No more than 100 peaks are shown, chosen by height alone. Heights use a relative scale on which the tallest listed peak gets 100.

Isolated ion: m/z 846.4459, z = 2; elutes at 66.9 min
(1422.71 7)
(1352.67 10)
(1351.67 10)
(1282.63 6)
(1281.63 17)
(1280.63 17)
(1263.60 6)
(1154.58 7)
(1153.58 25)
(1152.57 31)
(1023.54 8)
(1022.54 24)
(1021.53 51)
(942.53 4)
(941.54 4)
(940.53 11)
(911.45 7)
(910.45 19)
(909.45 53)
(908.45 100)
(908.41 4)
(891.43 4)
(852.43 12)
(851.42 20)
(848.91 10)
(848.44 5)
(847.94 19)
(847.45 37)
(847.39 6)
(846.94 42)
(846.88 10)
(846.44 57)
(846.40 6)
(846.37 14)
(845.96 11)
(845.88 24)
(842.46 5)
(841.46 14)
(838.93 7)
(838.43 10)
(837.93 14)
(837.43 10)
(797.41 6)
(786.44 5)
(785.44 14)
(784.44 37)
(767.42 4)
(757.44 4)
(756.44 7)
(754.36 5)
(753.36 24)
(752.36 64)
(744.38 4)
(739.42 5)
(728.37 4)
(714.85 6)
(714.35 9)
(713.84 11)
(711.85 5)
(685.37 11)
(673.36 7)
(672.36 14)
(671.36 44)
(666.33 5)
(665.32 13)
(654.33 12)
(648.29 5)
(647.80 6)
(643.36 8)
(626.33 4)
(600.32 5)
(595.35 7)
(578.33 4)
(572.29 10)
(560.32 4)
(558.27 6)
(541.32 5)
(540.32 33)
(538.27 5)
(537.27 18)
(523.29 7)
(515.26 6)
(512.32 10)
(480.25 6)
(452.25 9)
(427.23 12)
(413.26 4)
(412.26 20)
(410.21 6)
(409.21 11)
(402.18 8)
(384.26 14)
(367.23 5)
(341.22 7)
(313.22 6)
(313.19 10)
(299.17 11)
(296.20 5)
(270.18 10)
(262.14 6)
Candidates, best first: {"IGIAAQMVGVSQGAFDK": "very strong"}
Modifications: none | Chemical formula: C74H122N20O23S | Calculated monoisotopic mass: 1690.8712 Da | Share of listed intensity explained: 50% | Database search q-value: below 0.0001 | Precursor neutral mass: 1690.877 Da
Fragment matches:
  262.14 y2
  313.19 GIAA internal
  402.18 AAQM internal
  409.21 y3
  410.21 y3 iso1
  480.25 y4
  537.27 y5
  538.27 y5 iso1
  648.29 y6-NH3
  665.32 y6
  666.33 y6 iso1
  685.37 b7
  752.36 y7
  753.36 y7 iso1
  754.36 y7 iso2
  756.44 a8
  757.44 a8 iso1
  767.42 b8-NH3
  784.44 b8
  785.44 b8 iso1
  786.44 b8 iso2
  837.43 precursor-H2O++
  837.93 precursor-NH3++
  838.43 precursor-NH3++ iso1
  838.93 precursor-NH3++ iso2
  841.46 b9
  842.46 b9 iso1
  846.44 precursor++
  846.94 precursor++ iso1
  847.45 precursor++ iso2
  851.42 y8
  852.43 y8 iso1
  908.45 y9
  909.45 y9 iso1
  910.45 y9 iso2
  911.45 y9 iso3
  940.53 b10
  941.54 b10 iso1

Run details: Taxonomy: Adineta vaga. The sample: material: whole animal soluble protein extract. The protease here was trypsin. Data were collected on timsTOF Pro.